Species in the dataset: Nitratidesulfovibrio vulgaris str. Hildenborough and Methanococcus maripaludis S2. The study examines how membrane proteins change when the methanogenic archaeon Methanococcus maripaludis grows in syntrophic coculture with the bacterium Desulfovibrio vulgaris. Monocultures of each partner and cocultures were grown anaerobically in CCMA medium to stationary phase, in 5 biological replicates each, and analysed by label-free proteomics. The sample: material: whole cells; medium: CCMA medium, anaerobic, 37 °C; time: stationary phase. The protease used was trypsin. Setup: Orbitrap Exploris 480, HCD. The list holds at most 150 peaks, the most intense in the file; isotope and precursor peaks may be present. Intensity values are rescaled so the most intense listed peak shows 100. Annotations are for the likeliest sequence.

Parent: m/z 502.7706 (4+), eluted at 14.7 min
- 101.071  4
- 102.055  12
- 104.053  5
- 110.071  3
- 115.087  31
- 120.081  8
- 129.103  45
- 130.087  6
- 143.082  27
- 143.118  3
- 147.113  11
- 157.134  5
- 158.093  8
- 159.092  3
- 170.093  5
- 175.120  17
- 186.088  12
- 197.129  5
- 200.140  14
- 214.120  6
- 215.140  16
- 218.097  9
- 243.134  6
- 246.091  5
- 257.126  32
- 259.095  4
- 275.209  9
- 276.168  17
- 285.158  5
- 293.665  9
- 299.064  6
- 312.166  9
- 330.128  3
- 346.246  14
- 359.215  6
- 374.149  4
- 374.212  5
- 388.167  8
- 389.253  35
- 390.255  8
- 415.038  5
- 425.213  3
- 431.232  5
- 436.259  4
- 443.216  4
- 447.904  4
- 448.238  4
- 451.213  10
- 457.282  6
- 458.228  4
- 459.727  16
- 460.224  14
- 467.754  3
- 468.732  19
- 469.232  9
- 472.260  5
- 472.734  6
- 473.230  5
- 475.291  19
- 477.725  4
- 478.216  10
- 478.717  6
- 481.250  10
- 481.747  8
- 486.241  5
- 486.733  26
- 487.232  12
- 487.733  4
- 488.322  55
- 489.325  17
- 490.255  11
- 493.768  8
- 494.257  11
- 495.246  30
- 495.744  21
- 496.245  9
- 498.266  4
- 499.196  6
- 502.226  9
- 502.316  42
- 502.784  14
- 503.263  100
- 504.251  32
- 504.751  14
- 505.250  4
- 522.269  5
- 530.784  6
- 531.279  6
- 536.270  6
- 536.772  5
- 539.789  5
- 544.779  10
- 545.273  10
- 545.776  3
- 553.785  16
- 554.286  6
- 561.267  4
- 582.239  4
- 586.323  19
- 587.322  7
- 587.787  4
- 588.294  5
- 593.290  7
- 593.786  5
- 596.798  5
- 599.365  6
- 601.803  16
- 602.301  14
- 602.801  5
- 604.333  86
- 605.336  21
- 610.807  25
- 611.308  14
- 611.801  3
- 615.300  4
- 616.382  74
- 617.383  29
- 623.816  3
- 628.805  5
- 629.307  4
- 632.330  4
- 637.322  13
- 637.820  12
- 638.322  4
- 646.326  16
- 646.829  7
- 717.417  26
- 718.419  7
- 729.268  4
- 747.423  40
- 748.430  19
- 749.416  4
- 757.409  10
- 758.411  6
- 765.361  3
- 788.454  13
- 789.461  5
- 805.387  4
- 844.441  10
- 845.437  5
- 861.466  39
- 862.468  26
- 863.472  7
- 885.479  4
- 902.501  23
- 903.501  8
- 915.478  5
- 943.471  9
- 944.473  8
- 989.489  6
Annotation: 102.06 (a1), 110.07 (imm(H)), 129.10 (y1-H2O), 130.09 (y1-NH3), 147.11 (y1), 215.14 (a2), 243.13 (b2), 275.21 (y2), 285.16 (int NAV), 293.67 (y5-H2O++), 330.13 (int EEA), 346.25 (y3), 359.22 (y6++), 443.22 (int AIEE), 457.28 (y4-H2O), 458.23 (int EEAK), 459.73 (b8-H2O++), 468.73 (b8++), 469.23 (b8++ isotope), 475.29 (y4), 495.25 (b9-H2O++), 495.74 (b9-H2O++ isotope), 496.25 (b9-H2O++ 2nd isotope), 498.27 (parent-H2O++++), 544.78 (b10-H2O++), 545.27 (b10-NH3++), 545.78 (b10-NH3++ isotope), 553.79 (b10++), 554.29 (b10++ isotope), 586.32 (y5-H2O), 587.32 (y5-H2O isotope), 601.80 (b11-H2O++), 602.30 (b11-H2O++ isotope), 602.80 (b11-H2O++ 2nd isotope), 604.33 (y5), 605.34 (y5 isotope), 610.81 (b11++), 611.31 (b11++ isotope), 637.32 (b12-H2O++), 637.82 (b12-H2O++ isotope), 638.32 (b12-H2O++ 2nd isotope), 646.33 (b12++), 646.83 (b12++ isotope), 717.42 (y6), 718.42 (y6 isotope), 788.45 (y7), 789.46 (y7 isotope), 805.39 (b7-NH3), 885.48 (y8-NH3), 902.50 (y8), 903.50 (y8 isotope), 989.49 (b9-H2O)
Call: EIKHAENNAVNAIEEAKK [very strong, 99%]
PTMs: none | Molecular formula: C85H142N26O30 | Precursor mass error: +7.3 ppm | Intensity explained: 37% | Bond coverage: 10 of 17 | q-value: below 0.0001 | Source protein: A1A0 ATPase, subunit H (atpH, Q6LYF3) | Protein's organism: Methanococcus maripaludis | Stretches of unproven order: E1-I2, K3-N8, A9-V10